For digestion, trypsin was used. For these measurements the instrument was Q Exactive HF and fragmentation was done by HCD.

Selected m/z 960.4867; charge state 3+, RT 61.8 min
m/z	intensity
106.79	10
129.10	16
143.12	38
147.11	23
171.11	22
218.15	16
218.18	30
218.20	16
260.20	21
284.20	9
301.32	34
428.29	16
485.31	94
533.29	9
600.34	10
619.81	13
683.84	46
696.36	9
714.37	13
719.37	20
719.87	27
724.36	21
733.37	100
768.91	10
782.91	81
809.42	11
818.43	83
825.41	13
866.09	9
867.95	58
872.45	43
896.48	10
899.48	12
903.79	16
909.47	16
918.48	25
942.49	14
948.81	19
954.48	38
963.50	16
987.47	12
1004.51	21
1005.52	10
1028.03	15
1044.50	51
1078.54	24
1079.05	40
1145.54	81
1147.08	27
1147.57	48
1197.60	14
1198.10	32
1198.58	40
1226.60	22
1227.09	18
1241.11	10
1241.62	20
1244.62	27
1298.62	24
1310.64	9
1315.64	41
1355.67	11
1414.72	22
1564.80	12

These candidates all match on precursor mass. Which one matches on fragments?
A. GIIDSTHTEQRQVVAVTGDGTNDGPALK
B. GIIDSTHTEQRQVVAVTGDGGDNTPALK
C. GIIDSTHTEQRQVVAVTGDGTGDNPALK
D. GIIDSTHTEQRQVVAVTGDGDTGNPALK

The answer is A. b and y ions with a match: 36 for A, 33 for B, 34 for C and 33 for D.

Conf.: 99%
Explained peaks:
mz,ion
733.37,b13²⁺
485.31,y5
818.43,b15²⁺
1145.54,y12
782.91,b14²⁺
867.95,b16²⁺
1044.50,y11
683.84,b12²⁺
872.45,y9
1315.64,y14
954.48,parent-H2O³⁺
143.12,a2
1198.10,y23²⁺+i
1147.08,y22²⁺
1244.62,y13
918.48,b17²⁺
1298.62,y25²⁺
1078.54,y21²⁺
147.11,y1
171.11,b2
1414.72,y15
1226.60,b24²⁺
260.20,y2
1004.51,b19²⁺
724.36,b7
1241.62,y24²⁺+i
909.47,b17-H2O²⁺
129.10,y1-H2O
428.29,y4
963.50,y19²⁺
903.79,y26³⁺
1028.03,y20²⁺
1197.60,y23²⁺
619.81,b11²⁺
714.37,y7
825.41,b8
987.47,y10
1564.80,b14
899.48,y18²⁺
809.42,b15-H2O²⁺
600.34,y6
1241.11,y24²⁺
866.09,y25³⁺
1310.64,b26²⁺
284.20,b3
696.36,y7-H2O